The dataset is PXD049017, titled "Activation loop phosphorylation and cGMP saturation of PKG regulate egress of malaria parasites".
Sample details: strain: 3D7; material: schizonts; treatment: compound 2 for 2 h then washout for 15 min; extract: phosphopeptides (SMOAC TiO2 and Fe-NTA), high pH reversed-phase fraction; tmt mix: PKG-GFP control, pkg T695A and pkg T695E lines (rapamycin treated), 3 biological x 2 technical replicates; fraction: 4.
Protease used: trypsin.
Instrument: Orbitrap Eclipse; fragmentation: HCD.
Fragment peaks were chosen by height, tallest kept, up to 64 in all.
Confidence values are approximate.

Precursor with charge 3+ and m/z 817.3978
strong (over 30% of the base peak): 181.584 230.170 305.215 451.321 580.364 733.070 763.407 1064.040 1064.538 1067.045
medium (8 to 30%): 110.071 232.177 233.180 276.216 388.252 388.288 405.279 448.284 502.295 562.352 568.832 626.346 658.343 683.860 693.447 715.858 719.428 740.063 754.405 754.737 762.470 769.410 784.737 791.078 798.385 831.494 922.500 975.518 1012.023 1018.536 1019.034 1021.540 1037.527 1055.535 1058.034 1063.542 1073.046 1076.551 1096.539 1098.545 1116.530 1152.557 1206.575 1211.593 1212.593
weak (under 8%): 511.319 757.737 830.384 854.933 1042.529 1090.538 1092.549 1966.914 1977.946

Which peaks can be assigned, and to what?
y1+ +K[TMTpro] = 451.321; y2+ +E = 580.364; y3+ +I = 693.447; b6++ = 658.343; b7++ +D = 715.858; y2-H2O+ = 562.352; y4-H3PO4+ = 762.470; y5-H3PO4+ = 922.500; y6-H3PO4+ = 1037.527; y7-H3PO4+ = 1152.557; b2-CH4SO+ = 502.295; b9-H3PO4++ = 830.384; p-H3PO4+++ = 784.737; tag ion = 305.215

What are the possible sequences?
1. [TMTpro]-M[Oxidation]NSK[TMTpro]DDDC[Carbamidomethyl]S[Phospho]IEK[TMTpro]	high